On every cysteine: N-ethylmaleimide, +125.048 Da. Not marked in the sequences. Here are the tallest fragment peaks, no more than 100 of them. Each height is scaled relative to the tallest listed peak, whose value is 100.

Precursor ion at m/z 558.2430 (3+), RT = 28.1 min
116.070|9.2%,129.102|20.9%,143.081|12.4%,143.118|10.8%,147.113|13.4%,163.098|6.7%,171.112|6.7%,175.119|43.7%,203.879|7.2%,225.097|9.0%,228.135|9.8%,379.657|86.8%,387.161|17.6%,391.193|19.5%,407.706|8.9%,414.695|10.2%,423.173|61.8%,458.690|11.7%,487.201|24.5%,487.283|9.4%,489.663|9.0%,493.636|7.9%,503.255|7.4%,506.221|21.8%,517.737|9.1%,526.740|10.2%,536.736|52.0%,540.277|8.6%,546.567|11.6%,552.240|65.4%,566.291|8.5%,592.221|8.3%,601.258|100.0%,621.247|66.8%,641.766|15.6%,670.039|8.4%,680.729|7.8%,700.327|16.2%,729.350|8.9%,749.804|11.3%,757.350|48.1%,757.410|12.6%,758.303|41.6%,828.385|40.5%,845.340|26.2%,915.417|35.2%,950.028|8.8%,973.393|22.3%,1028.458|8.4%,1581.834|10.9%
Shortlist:
- RDDVDVGASHDDSER [0.99]
Mods: none
Formula: C64H101N23O30
Cleavages seen: 10 of 14
Observed mass: 1671.707 Da
Residues whose order the peaks leave open: R1-D3, V4-D5, S13-E14
Identified fragments: 175.119 [y1+]; 225.097 [internal SH]; 228.135 [internal VGA]; 379.657 [y6++]; 387.161 [b3+]; 391.193 [y3+]; 414.695 [b8++]; 423.173 [y7++]; 458.690 [y8++]; 487.201 [y9++]; 506.221 [y4+]; 517.737 [b10-H2O++]; 526.740 [b10++]; 536.736 [y10++]; 552.240 [p-H2O+++]; 601.258 [b5+]; 621.247 [y5+]; 641.766 [b12++]; 700.327 [b6+]; 729.350 [a7+]; 749.804 [b14++]; 757.350 [b7+]; 758.303 [y6+]; 828.385 [b8+]; 845.340 [y7+]; 915.417 [b9+]; 973.393 [y9+]

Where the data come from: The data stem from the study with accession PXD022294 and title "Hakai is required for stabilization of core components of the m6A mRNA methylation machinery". Material from Drosophila melanogaster was analysed. For digestion, trypsin was used. The fragmentation method was HCD, and the measurements were made on Q Exactive Plus.